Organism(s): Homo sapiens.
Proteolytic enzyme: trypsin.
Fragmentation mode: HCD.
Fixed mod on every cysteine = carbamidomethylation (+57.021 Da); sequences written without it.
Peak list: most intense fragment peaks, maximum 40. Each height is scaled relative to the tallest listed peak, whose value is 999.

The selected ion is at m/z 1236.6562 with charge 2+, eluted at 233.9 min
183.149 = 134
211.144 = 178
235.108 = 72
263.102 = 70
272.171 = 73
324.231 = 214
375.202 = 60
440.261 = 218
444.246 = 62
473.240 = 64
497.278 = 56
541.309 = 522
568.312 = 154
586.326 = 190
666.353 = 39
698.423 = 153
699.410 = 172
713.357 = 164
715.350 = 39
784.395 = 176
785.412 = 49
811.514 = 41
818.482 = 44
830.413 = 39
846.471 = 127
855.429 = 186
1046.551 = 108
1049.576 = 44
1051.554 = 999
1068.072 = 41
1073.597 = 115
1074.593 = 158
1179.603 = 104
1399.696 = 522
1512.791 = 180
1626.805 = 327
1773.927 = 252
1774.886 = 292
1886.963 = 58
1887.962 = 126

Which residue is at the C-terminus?
Arginine, R.

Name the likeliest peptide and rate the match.
1) N[Deamidated]FLPILFNLYGQPVAAGDTPAPR	very high, 99%

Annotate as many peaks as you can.
183.149: internal-LP-CO, 211.144: internal-LP, 235.108: a2, 263.102: b2, 272.171: y2, 375.202: internal-LFN, 440.261: y4, 473.240: b4, 541.309: y5, 568.312: b5-H2O, 586.326: b5, 698.423: internal-PILFNL, 699.410: b6, 713.357: y7, 784.395: y8, 818.482: a7, 846.471: b7, 855.429: y9, 1051.554: y11, 1073.597: b9, 1179.603: y12, 1399.696: y14, 1512.791: y15, 1626.805: y16, 1886.963: y18, 1887.962: y18+i

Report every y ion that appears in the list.
y2, y4, y5, y7, y8, y9, y11, y12, y14, y15, y16 and y18.